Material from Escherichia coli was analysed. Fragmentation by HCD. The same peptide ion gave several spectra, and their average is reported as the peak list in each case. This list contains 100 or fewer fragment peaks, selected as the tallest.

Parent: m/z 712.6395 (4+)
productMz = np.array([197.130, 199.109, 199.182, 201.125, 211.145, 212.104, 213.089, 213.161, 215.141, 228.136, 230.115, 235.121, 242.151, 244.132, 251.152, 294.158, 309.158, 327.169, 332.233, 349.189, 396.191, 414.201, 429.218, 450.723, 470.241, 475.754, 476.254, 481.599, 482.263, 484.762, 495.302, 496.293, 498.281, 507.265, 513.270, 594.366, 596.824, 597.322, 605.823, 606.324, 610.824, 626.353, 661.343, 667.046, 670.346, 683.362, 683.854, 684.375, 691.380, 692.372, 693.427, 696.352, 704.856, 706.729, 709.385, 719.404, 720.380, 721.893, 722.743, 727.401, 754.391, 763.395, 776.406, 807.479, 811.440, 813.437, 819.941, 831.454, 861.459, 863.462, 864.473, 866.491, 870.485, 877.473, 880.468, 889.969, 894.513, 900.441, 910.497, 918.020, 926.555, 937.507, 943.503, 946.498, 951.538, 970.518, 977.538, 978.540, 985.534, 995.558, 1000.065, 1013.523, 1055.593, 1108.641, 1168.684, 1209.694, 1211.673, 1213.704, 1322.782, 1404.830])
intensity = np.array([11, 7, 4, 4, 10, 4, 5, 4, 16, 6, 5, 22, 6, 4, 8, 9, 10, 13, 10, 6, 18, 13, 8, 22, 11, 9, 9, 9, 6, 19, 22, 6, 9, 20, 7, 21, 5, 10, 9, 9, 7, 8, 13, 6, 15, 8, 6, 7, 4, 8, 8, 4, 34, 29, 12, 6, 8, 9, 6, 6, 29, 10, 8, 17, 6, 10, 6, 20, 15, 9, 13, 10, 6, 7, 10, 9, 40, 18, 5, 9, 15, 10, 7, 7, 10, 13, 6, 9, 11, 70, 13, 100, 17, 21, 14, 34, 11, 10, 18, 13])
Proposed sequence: [Carbamyl]-LHTYRDAIPTQSVLTITSNVVYGKK
P(correct): 99%
Formula: C127H207N35O39
Theoretical neutral mass: 2846.5290 Da
Explained intensity: 60%
Backbone bonds with an ion: 15 of 24
Protein: Formate acetyltransferase 1 (pflB, P09373)
Location: 592-616
Organism: Escherichia coli
Residues the ladder does not order: L1-H2, T3-A7, P9-T10, S12-V13, G23-K25
Marked peaks: 1013.52 [b8]; 995.56 [y9]; 894.51 [y8]; 704.86 [b12-H2O++]; 1209.69 [y11]; 754.39 [b13-H2O++]; 495.30 [y4]; 450.72 [b7++]; 594.37 [y5]; 1108.64 [y10]; 507.27 [b8++]; 900.44 [b7]; 1322.78 [y12]; 807.48 [y7]; 215.14 [int(LT)]; 670.35 [b11++]; 861.46 [b15-H2O++]; 327.17 [int(PTQ)]; 1404.83 [y13-NH3]; 661.34 [b11-H2O++]; 414.20 [int(PTQS)]; 985.53 [a8]; 197.13 [int(LT-H2O)]; 763.40 [b13++]; 211.15 [int(IP)]; 309.16 [int(PTQ-H2O)]; 332.23 [y3]; 978.54 [y9-NH3]; 498.28 [y9++]; 606.32 [b10++]; 918.02 [y17++]; 476.25 [int(NVVY)]; 294.16 [b2]; 626.35 [int(PTQSVL)]; 693.43 [y6]; 877.47 [y8-NH3]; 513.27 [int(PTQSV)]; 199.11 [int(PT)]; 811.44 [b14-NH3++]; 819.94 [b14++]; 349.19 [int(YGK)]; 977.54 [b17++]; 230.12 [int(TQ)]; 696.35 [b5-H2O]; 213.16 [int(VL)]; 212.10 [int(TQ-H2O)]